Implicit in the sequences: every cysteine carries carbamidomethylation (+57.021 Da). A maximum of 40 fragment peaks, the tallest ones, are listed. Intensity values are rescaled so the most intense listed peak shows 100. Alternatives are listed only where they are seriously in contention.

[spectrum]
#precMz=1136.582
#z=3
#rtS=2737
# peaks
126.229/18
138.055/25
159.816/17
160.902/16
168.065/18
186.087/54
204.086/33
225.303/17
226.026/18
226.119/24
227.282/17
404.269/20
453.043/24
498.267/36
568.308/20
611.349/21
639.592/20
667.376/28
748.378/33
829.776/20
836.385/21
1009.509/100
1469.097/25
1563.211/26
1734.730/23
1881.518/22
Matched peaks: 498.267 (y4) | 611.349 (y5) | 1009.509 (y8) | 186.087 (b2) | 568.308 (int. PQLTQ) | 667.376 (int. PQLTQV) | 748.378 (int. PWDIHV)
Best match: ANLGPQLTQVSVLQYGSNTNVDVPWDIHVDK (uncertain, 60%)

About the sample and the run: The protease here was trypsin. Mass spectrometer: Q Exactive.